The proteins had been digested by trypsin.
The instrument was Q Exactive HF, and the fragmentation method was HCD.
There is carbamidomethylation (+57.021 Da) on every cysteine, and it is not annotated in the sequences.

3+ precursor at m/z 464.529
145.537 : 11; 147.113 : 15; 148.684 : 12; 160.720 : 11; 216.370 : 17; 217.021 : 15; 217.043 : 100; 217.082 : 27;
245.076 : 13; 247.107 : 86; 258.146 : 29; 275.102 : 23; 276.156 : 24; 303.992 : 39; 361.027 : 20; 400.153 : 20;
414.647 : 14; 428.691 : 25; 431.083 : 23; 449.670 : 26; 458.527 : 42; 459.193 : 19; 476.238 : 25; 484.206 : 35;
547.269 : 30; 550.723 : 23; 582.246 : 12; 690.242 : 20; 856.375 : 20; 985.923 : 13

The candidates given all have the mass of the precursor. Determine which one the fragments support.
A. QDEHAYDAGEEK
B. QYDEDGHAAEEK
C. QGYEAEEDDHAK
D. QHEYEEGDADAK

B

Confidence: confident, 99%
Peak labels:
- 147.113: y1
- 217.082: int. DE-CO
- 245.076: int. DE
- 258.146: y2-H2O
- 275.102: b2-NH3
- 276.156: y2
- 414.647: b7-NH3++
- 428.691: y8++
- 449.670: b8-H2O++
- 458.527: precursor-H2O+++
- 476.238: y4
- 484.206: y9-H2O++
- 547.269: y5
- 550.723: y10++
- 690.242: b6-H2O
- 856.375: y8